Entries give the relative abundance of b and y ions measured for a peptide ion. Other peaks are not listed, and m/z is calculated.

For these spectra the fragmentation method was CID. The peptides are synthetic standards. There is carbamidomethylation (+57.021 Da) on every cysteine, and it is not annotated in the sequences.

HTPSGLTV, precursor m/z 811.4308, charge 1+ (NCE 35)
239.1139 1 b2+
423.1987 1 b4+
480.2201 2 b5+
573.3243 100 y6+
593.3042 6 b6+
674.3719 16 y7+
694.3519 9 b7+

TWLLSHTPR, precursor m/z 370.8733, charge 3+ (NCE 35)
187.1133 3 y3++
255.6428 1 y4++
272.1717 1 y2+
288.1343 26 b2+
299.1588 5 y5++
355.7008 9 y6++
401.2183 1 b3+
412.2429 100 y7++
505.2825 12 y8++
597.3104 2 y5+

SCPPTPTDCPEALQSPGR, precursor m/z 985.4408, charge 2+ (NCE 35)
416.2252 2 y4+
543.2231 1 b5+
544.2838 2 y5+
657.3679 2 y6+
728.4050 1 y7+
856.3505 6 b8+
857.4476 2 y8+
861.9094 100 y16++
954.5003 2 y9+
1016.3812 1 b9+
1114.5310 6 y10+
1427.6583 9 y13+
1554.6562 2 b14+
1641.6884 1 b15+

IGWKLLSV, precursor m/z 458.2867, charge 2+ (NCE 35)
171.1128 28 b2+
205.1183 64 y2+
318.2024 7 y3+
356.2312 5 b6++
357.1921 17 b3+
373.2340 28 y6++
399.7473 16 b7++
401.7447 8 y7++
431.2864 8 y4+
485.2871 8 b4+
559.3813 30 y5+
598.3712 12 b5+
711.4552 100 b6+
745.4607 90 y6+
798.4872 52 b7+
802.4822 68 y7+

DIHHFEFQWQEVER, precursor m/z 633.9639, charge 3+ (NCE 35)
229.1183 7 b2+
304.1616 13 y2+
325.6559 4 b5++
330.6692 4 y5++
366.1772 4 b3+
390.1772 17 b6++
403.2299 30 y3+
423.7089 35 y6++
463.7114 15 b7++
487.7382 24 y7++
503.2361 17 b4+
527.7407 76 b8++
532.2725 72 y4+
561.2723 22 y8++
620.7803 100 b9++
625.7936 20 y9++
650.3045 15 b5+
660.3311 59 y5+
684.8096 48 b10++
749.3309 33 b11++
767.8573 9 y11++
779.3471 37 b6+
798.8651 26 b12++
836.3868 15 y12++
846.4105 85 y6+
863.3864 22 b13++
892.9288 9 y13++
926.4155 22 b7+
974.4690 4 y7+
1054.4741 39 b8+
1121.5375 11 y8+
1240.5535 4 b9+

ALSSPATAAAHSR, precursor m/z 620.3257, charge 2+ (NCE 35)
185.1284 4 b2+
262.1510 8 y2+
272.1605 3 b3+
357.1881 2 y7++
359.1925 2 b4+
392.7067 1 y8++
399.2099 16 y3+
441.2330 65 y9++
456.2453 2 b5+
470.2470 22 y4+
484.7491 43 y10++
527.2824 5 b6+
528.2651 82 y11++
533.2698 2 b12++
541.2841 31 y5+
584.8071 7 y12++
612.3212 28 y6+
699.3672 3 b8+
713.3689 22 y7+
770.4043 3 b9+
784.4060 12 y8+
841.4414 3 b10+
881.4588 100 y9+
968.4908 10 y10+
978.5003 8 b11+
1055.5228 23 y11+
1065.5323 2 b12+